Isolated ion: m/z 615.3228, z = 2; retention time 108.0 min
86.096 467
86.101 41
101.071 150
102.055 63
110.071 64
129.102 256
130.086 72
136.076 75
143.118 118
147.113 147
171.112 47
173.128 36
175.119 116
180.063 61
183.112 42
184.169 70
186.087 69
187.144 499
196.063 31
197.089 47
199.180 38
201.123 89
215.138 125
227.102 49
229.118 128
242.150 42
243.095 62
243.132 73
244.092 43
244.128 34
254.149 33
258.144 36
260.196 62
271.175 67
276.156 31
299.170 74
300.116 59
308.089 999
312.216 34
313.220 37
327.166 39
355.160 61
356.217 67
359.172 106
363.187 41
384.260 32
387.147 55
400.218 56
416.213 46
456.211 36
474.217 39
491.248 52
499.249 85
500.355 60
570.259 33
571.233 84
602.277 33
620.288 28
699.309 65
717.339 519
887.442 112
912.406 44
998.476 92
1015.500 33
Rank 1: TIQGIPEQTDK (prob. 0.99)
Formula: C52H88N14O20 | Calculated mass: 1228.6299 Da | Cleavages seen: 8 of 10 | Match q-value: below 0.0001 | Protein match: Signal recognition particle subunit SRP72 (srp72, A0AC58H971) | Measured neutral mass: 1228.631 Da | Order taken from the database: T1-I2, T9-D10
Peak annotations: 86.096 is immonium L/I; 101.071 is immonium Q; 102.055 is immonium E; 129.102 is y1-H2O; 130.086 is y1-NH3; 147.113 is y1; 187.144 is a2; 215.138 is b2; 244.128 is y2-H2O; 299.170 is internal IQG; 355.160 is internal PEQ; 359.172 is y6^2; 363.187 is y3; 400.218 is b4; 456.211 is internal PEQT; 474.217 is y4-NH3; 491.248 is y4; 499.249 is y9-H2O^2; 571.233 is internal PEQTD; 602.277 is y5-H2O; 620.288 is y5; 717.339 is y6; 887.442 is y8; 998.476 is y9-NH3; 1015.500 is y9

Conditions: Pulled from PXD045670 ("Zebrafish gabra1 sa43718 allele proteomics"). Sample species: Danio rerio. Sample conditions: material: whole brain homogenate. The protein sample was treated with trypsin for digestion. Instrument for these spectra: Q Exactive.